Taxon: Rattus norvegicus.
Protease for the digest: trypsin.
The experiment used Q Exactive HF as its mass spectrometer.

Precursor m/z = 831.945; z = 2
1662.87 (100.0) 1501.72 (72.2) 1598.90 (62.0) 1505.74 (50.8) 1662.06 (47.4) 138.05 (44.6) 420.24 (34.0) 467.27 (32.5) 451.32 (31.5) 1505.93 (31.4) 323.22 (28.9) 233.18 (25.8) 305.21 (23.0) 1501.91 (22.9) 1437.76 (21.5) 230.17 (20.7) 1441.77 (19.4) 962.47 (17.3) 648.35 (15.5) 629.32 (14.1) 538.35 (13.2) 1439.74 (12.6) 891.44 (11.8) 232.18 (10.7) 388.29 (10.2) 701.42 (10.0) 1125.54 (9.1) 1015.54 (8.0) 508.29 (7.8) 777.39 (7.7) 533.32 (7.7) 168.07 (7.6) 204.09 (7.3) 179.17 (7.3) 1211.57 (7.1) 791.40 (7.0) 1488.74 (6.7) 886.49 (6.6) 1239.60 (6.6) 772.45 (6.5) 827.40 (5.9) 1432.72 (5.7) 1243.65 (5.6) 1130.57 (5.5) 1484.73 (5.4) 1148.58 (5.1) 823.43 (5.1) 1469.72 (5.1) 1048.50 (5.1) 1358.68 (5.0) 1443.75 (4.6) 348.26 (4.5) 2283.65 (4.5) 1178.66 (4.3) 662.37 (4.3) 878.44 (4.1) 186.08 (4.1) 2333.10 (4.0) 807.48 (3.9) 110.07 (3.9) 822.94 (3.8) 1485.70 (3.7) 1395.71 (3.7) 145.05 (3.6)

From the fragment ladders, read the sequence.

Charge 2+ and m/z 831.945 put the neutral mass of the precursor at 1661.875 Da.

The y ions, taken from the C-terminus, build up from water plus a proton (19.018):
y1 451.32: +432.30 = K(+304.21)
y2 538.35: +87.03 = S
y3 701.42: +163.07 = Y
y4 772.45: +71.03 = A
y5 886.49: +114.04 = N
y6 1015.54: +129.05 = E
y7 1130.57: +115.03 = D
y8 1243.65: +113.08 = L/I
Spacing between the final y ion and MH+: 419.23 = D with the terminal +304.21

b series read N-terminus first; origin at a proton (1.007):
b1 420.24: +419.23 = D with the terminal +304.21
b2 533.32: +113.08 = L/I
b3 648.35: +115.03 = D
b4 777.39: +129.04 = E
b5 891.44: +114.05 = N
b6 962.47: +71.03 = A
b7 1125.54: +163.07 = Y
Mass difference, last b ion to MH+ minus H2O: 519.33 = a gap that fits K(+304.21) + S (order open)

So the match is [TMTpro]-DIDENAYSK[TMTpro], and its mass works out to 1661.876 Da. The steps do not tell L from I, so the letters chosen there are not shown by the ladders.

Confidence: 99%
Explained peaks: intact tag (305.21), b1 (420.24), y1 (451.32), b2 (533.32), y2 (538.35), b3 (648.35), y3 (701.42), y4 (772.45), b4 (777.39), precursor-18^2+ (822.94), precursor-17^2+ (823.43), y5 (886.49), b5 (891.44), b6 (962.47), y6 (1015.54), b7 (1125.54), y7 (1130.57), y8 (1243.65)